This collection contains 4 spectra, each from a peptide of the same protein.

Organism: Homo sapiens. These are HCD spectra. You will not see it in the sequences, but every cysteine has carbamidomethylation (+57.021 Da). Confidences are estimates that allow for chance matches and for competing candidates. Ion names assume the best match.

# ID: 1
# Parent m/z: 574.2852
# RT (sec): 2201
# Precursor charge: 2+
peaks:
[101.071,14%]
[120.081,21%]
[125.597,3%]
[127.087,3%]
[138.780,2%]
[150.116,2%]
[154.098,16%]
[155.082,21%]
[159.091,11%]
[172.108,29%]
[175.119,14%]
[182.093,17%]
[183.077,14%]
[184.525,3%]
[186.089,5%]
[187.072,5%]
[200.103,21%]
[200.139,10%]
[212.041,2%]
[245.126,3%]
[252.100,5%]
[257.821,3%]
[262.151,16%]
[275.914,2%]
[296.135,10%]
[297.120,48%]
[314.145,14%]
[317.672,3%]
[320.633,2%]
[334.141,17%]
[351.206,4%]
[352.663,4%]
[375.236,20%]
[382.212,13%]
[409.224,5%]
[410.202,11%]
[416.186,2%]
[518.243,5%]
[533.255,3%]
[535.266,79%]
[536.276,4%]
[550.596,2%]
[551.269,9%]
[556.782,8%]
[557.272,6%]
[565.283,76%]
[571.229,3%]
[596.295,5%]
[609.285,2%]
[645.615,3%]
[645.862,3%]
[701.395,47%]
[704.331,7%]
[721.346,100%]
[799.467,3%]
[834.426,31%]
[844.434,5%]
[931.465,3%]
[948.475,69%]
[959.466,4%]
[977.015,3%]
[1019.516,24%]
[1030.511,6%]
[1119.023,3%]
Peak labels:
y1 +R: 175.119
y2 +S: 262.151
y3 +L: 375.236
y4 +C: 535.266
y5 +W: 721.346
y6 +L: 834.426
y7 +N: 948.475
y8 +A: 1019.516
b2 +QA: 200.103
b3 +N: 314.145
y2-NH3: 245.126
y4-NH3: 518.243
y5-NH3 2+: 352.663
b2-H2O: 182.093
b2-NH3: 183.077
b3-H2O: 296.135
b3-NH3: 297.120
b4-H2O: 409.224
b4-NH3: 410.202
a1: 101.071
a2: 172.108
prec-H2O 2+: 565.283
AN internal: 186.089
imm. W: 159.091
Ranking:
1) QANLWCLSR - 99%

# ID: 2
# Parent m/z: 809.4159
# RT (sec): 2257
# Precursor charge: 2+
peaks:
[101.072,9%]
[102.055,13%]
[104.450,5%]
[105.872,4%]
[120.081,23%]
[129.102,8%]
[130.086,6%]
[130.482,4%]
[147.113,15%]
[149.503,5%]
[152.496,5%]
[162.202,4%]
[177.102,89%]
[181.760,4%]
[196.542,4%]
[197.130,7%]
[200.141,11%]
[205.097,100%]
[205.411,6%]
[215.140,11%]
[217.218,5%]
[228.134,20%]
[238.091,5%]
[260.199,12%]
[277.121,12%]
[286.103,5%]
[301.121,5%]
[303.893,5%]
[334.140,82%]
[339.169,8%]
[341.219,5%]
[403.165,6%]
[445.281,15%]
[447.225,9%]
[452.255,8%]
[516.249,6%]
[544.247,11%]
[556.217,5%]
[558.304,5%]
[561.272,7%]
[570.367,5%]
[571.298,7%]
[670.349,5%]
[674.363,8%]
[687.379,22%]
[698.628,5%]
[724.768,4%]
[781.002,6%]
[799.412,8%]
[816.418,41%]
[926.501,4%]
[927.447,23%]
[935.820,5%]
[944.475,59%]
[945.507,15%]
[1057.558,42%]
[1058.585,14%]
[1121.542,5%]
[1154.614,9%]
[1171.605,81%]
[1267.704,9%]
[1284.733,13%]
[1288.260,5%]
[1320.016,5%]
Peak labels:
y1 +K: 147.113
y2 +L: 260.199
y4 +NA: 445.281
y6 +NQ: 687.379
y7 +E: 816.418
y8 +Q: 944.475
y9 +L: 1057.558
y10 +N: 1171.605
b2 +GF: 205.097
b3 +E: 334.140
b4 +I: 447.225
b5 +N: 561.272
b6 +L: 674.363
y1-H2O: 129.102
y1-NH3: 130.086
y6-NH3: 670.349
y8-NH3: 927.447
b5-NH3: 544.247
a2: 177.102
IN-CO internal: 200.141
IN internal: 228.134
FE internal: 277.121
INL internal: 341.219
imm. Q: 101.072
imm. E: 102.055
imm. F: 120.081
Ranking:
1) GFEINLQENQNALK - 99%

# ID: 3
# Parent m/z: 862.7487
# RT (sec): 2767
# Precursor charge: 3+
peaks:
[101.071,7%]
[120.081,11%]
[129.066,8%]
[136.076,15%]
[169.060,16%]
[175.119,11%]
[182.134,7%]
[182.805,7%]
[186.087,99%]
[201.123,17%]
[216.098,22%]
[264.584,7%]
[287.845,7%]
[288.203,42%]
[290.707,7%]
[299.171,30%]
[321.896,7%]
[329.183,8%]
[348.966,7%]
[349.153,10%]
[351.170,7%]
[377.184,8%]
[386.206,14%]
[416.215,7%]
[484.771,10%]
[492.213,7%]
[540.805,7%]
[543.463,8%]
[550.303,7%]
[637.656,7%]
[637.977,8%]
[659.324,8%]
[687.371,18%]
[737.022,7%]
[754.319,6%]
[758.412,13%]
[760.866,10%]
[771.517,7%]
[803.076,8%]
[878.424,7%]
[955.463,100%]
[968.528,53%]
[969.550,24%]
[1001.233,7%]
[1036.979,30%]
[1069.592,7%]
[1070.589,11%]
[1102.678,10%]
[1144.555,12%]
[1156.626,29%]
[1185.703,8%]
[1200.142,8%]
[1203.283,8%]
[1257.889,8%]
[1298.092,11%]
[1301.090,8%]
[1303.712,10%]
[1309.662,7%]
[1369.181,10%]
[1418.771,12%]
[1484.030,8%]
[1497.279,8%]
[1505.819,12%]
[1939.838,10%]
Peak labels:
y1 +R: 175.119
y2 +L: 288.203
y4 +FD: 550.303
y5 +H: 687.371
y8 +PLA: 968.528
y8 2+: 484.771
y9 +T: 1069.592
y10 +S: 1156.626
y15 2+: 878.424
y17 2+ +PG: 955.463
y18 2+ +Y: 1036.979
y20 2+ +SQ: 1144.555
b2 +GQ: 186.087
b3 +L: 299.171
b4 +S: 386.206
b2-NH3: 169.060
b6-H2O: 659.324
LS internal: 201.123
SQ internal: 216.098
QLS internal: 329.183
PGSYS internal: 492.213
imm. Q: 101.071
imm. F: 120.081
imm. Y: 136.076
Ranking:
1) GQLSQYPGSYSDFSTPLAHFDLR - 99%

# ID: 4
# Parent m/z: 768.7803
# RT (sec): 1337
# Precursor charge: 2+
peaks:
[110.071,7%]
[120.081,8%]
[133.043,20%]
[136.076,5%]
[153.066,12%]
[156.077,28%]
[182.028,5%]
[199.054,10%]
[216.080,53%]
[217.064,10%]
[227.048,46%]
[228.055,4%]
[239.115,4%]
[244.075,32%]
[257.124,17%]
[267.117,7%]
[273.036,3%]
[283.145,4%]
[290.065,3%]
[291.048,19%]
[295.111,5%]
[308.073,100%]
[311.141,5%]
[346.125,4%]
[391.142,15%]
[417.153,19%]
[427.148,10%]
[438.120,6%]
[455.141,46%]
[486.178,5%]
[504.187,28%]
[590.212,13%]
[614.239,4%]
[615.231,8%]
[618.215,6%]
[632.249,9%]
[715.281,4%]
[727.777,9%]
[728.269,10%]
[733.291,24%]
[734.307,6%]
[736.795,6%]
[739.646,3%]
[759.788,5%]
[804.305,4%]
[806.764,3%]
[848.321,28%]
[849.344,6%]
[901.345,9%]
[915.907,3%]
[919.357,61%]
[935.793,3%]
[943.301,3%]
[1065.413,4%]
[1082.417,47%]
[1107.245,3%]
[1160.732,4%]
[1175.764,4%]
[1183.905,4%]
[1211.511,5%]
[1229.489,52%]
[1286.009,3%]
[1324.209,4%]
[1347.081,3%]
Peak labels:
y1 +H: 156.077
y2 +T: 257.124
y3 +C: 417.153
y4 +S: 504.187
y5 +Q: 632.249
y6 +T: 733.291
y7 +D: 848.321
y8 +A: 919.357
y9 +Y: 1082.417
y10 +F: 1229.489
b2 +CM[Oxidation]: 308.073
b3 +F: 455.141
y2-H2O: 239.115
y4-H2O: 486.178
y5-H2O: 614.239
y6-H2O: 715.281
y8-H2O: 901.345
b2-CH4SO: 244.075
b2-H2O: 290.065
b3-CH4SO: 391.142
a1: 133.043
a3: 427.148
M[Oxidation]F-CO internal: 267.117
FY-CO internal: 283.145
M[Oxidation]F internal: 295.111
FY internal: 311.141
imm. H: 110.071
imm. F: 120.081
imm. Y: 136.076
Ranking:
1) CM[Oxidation]FYADTQSCTH - 99%

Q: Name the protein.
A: Thyroglobulin (TG, P01266).